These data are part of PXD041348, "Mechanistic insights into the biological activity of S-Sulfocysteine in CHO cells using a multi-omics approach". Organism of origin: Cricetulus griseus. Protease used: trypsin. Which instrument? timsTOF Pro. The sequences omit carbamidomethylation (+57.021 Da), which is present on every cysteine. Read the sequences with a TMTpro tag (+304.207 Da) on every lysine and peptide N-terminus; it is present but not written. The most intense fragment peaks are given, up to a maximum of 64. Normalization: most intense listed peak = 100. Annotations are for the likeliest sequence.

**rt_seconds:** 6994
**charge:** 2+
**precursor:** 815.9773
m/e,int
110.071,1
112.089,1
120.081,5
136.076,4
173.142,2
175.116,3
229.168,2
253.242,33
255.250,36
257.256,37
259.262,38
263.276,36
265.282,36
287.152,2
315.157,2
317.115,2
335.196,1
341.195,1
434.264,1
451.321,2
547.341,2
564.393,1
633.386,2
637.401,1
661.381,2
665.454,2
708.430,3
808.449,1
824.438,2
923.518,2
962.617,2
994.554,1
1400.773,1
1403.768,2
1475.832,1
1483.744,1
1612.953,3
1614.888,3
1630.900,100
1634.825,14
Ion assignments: 451.321 y1 | 637.401 y2 | 708.430 y3 | 547.341 b2 | 661.381 b3 | 923.518 b5 | 994.554 b6 | 633.386 a3 | 136.076 Y immonium
Call: ELNYVAWK
Assignment confidence: strong, 90%
Modified residues: only the fixed ones
Formula: C65[13C]14H121N13[15N]4O19
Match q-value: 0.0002
Precursor neutral mass: 1629.940 Da
Order not shown by the fragments: E1-L2, Y4-V5